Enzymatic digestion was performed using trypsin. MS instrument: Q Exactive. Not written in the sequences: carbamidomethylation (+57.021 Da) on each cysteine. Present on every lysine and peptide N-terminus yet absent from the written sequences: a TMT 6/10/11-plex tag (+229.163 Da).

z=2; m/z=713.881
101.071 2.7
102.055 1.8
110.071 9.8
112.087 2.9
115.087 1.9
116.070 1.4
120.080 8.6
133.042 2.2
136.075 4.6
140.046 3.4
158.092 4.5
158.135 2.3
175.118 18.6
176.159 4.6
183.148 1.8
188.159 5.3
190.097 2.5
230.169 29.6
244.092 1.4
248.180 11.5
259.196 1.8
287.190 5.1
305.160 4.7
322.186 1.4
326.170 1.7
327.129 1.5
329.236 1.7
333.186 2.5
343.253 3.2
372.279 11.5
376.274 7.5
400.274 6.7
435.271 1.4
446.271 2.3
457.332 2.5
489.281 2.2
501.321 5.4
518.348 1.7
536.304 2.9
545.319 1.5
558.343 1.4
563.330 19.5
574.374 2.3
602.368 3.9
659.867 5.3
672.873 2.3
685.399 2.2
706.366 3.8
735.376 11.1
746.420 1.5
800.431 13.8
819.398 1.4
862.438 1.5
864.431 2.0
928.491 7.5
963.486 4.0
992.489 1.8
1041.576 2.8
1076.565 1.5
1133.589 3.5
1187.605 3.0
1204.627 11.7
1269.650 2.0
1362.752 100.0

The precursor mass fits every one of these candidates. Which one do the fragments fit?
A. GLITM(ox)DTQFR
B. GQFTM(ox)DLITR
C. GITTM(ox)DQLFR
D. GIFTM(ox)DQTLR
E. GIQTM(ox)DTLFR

Option C, GITTM(ox)DQLFR. b and y ions that find a matching peak: 4 for A, 2 for B, 10 for C, 3 for D and 6 for E.

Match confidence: 0.99
Annotated peaks:
immonium Q: 101.071
immonium R-NH3: 112.087
immonium F: 120.080
y(1)-NH3: 158.092
y(1): 175.118
tag ion: 230.169
a(1): 259.196
b(1): 287.190
y(2)-NH3: 305.160
y(2): 322.186
a(2): 372.279
b(2): 400.274
y(3): 435.271
b(3): 501.321
y(4)-H2O: 545.319
y(4): 563.330
a(4): 574.374
b(4): 602.368
b(6)-CH4SO: 800.431
y(7)-CH4SO: 862.438
b(6): 864.431
b(7)-CH4SO: 928.491
y(8)-CH4SO: 963.486
b(7): 992.489
b(8)-CH4SO: 1041.576
y(9)-CH4SO: 1076.565